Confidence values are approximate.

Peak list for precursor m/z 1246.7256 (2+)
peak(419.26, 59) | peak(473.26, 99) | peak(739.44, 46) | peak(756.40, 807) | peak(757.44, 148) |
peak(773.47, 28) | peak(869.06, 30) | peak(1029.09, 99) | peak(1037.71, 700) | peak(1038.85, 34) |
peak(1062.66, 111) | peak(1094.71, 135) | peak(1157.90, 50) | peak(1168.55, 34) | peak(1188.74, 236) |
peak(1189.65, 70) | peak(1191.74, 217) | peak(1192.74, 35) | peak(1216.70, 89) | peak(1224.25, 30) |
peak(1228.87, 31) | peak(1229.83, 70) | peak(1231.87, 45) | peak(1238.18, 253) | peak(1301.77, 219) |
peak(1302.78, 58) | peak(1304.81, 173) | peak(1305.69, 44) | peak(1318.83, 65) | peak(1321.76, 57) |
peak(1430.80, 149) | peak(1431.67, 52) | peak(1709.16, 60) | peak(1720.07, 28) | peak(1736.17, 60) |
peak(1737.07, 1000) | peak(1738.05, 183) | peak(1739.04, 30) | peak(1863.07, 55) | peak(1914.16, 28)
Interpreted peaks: 419.26 b1+ | 473.26 y4+ | 739.44 y7-NH3+ | 756.40 y7+ | 757.44 y7+ iso1 | 869.06 b7++ | 1029.09 y13-H2O++ or y13-NH3++ | 1037.71 y13++ | 1062.66 b4+ | 1188.74 y8+ | 1189.65 y8+ iso1 | 1191.74 b5+ | 1192.74 b5+ iso1 | 1301.77 y9+ | 1302.78 y9+ iso1 | 1304.81 b6+ | 1305.69 b6+ iso1 | 1430.80 y10+ | 1431.67 y10+ iso1 | 1709.16 a7+ | 1720.07 b7-NH3+ | 1737.07 b7+ | 1738.05 b7+ iso1 | 1863.07 y11+
Hits:
  [+304.2071]-NPNK[+304.2071]ELK[+304.2071]PGENSPR: 99%
Chemical formula: C90[13C]21H185N25[15N]6O32; Precursor mass error: +1.5 ppm; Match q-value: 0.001; Taxon: Homo sapiens; Precursor neutral mass: 2491.437 Da; Residues the ladder does not order: P2-N3, P8-E10, N11-R14

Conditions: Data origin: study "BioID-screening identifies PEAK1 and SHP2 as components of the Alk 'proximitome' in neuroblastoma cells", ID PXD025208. Sample: Homo sapiens. Experimental condition: strain: neuroblastoma cell line expressing inducible ALK-BirA*; material: cells; extract: streptavidin pull-down of biotinylated proteins. Proteins were cut into peptides with trypsin. Instrument and fragmentation method: Orbitrap Fusion Lumos, CID. Fragment tolerance: 0.5 m/z.